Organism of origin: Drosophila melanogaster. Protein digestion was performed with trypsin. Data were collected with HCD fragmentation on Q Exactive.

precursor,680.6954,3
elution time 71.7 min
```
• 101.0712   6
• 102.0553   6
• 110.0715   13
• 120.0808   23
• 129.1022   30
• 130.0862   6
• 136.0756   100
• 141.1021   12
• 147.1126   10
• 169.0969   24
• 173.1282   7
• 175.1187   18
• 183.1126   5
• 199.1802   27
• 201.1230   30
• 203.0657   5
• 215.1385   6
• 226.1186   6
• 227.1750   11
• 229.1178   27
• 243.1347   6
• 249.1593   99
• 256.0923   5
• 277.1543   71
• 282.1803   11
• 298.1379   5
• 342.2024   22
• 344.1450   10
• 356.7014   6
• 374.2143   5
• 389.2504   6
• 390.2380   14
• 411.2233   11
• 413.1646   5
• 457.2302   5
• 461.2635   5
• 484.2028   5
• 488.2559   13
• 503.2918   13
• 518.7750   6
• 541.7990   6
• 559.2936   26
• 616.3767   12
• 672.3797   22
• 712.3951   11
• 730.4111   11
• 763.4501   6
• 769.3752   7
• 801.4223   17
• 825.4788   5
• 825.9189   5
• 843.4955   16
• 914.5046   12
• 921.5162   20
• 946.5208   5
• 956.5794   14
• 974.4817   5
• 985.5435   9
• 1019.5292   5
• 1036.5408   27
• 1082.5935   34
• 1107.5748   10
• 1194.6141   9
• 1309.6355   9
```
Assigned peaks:
147.11 → y1 +K
389.25 → y3 +NK
503.29 → y4 +N
616.38 → y5 +L
763.45 → y6 +F
921.52 → y8 +GT
461.26 → y8(2+)
1036.54 → y9 +N[Deamidated]
518.78 → y9(2+)
1107.57 → y10 +A
1194.61 → y11 +S
1309.64 → y12 +D
769.38 → y14(2+) +DL
825.92 → y15(2+) +I
277.15 → b2 +LY
390.24 → b3 +L
129.10 → y1-H2O
130.09 → y1-NH3
249.16 → a2
199.18 → LI-CO internal
201.12 → ID-CO internal
203.07 → DS internal
227.18 → LI internal
229.12 → ID internal
342.20 → LID internal
344.15 → DLD internal
457.23 → IDLD internal
120.08 → imm F
136.08 → imm Y
ID: LYLIDLDSAN[Deamidated]GTFLNNKK
Confidence in the match: high
Alternative assignments: -
Modifications: deamidation on N10
Molecular formula: C92H146N22O30
Monoisotopic mass: 2039.0575 Da
Intensity explained: 63%
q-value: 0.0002
Source protein: RE68879p (Dmel\CG17168, Q9W5Q1)
Species: Drosophila melanogaster
Measured neutral mass: 2039.064 Da